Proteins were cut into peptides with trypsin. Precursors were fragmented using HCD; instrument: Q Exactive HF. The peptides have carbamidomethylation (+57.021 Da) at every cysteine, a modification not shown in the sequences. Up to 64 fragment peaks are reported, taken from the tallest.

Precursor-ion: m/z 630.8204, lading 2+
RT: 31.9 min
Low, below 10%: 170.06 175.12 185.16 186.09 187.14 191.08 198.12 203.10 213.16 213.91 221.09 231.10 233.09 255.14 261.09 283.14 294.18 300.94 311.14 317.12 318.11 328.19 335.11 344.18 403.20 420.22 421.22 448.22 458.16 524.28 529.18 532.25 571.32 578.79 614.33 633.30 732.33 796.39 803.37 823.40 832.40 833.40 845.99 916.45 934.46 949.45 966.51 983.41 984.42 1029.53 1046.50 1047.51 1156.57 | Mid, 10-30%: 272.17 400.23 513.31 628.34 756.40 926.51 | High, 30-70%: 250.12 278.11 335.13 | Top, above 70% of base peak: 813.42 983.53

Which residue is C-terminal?
Arginine, written R.

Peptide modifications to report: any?
No, none to report.

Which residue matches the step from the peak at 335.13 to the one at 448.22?
Spacing 113.09 -> leucine or isoleucine (L/I), residue mass 113.08.

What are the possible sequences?
1. NYGIGQDIQPR (prob. 0.99)

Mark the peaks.
175.12 → y(1) +R
272.17 → y(2) +P
400.23 → y(3) +Q
513.31 → y(4) +I
628.34 → y(5) +D
756.40 → y(6) +Q
813.42 → y(7) +G
926.51 → y(8) +I
983.53 → y(9) +G
278.11 → b(2) +NY
335.13 → b(3) +G
448.22 → b(4) +I
633.30 → b(6) +GQ
255.14 → y(2)-NH3
796.39 → y(7)-NH3
261.09 → b(2)-NH3
317.12 → b(3)-H2O
318.11 → b(3)-NH3
250.12 → a(2)
420.22 → a(4)
186.09 → int(GQ)
221.09 → int(YG)